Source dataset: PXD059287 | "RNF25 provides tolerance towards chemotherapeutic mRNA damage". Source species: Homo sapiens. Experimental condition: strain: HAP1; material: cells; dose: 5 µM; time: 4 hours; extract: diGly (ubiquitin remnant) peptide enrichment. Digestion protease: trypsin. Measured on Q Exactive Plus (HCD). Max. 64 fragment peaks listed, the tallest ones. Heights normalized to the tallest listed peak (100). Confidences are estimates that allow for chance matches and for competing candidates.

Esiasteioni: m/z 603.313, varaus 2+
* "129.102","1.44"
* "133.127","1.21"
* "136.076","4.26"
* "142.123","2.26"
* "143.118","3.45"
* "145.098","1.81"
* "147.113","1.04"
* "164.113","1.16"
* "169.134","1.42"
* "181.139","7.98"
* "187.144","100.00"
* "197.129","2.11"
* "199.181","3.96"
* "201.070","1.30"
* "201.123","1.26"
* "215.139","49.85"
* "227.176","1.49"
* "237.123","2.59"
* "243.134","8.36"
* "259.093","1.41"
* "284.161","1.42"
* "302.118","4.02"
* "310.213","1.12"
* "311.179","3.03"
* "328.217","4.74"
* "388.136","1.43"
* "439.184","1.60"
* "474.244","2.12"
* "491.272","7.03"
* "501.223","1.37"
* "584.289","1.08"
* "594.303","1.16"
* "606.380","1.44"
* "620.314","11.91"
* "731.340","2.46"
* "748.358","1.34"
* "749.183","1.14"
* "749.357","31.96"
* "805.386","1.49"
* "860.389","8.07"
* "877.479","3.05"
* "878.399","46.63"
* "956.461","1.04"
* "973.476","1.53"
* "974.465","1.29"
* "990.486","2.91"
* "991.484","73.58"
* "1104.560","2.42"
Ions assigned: 136.076 -> Imm-Y | 164.113 -> y1-NH3 | 181.139 -> y1 | 187.144 -> a2 | 197.129 -> b2-H2O | 199.181 -> internal-LL-CO | 215.139 -> b2 | 227.176 -> internal-LL | 243.134 -> internal-LE | 259.093 -> internal-EE | 310.213 -> b3-H2O | 311.179 -> y2-NH3 | 388.136 -> internal-EEE | 474.244 -> y3-NH3 | 491.272 -> y3 | 501.223 -> internal-LEEE | 594.303 -> precursor-H2O++ | 620.314 -> y4 | 731.340 -> y5-H2O | 749.357 -> y5 | 973.476 -> y7-H2O | 974.465 -> y7-NH3 | 991.484 -> y7 | 1104.560 -> y8
Sequences that fit:
1. TLLEEEYFR[+6.0201] (confident)
Mods: a heavy SILAC label on R9
Calculated monoisotopic mass: 1204.6071 Da
Bonds covered: 6 of 8
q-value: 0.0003
From protein: DNA mismatch repair protein Msh6 (MSH6, P52701)
Neutral mass: 1204.611 Da
Order not shown by the fragments: L3-E4, Y7-F8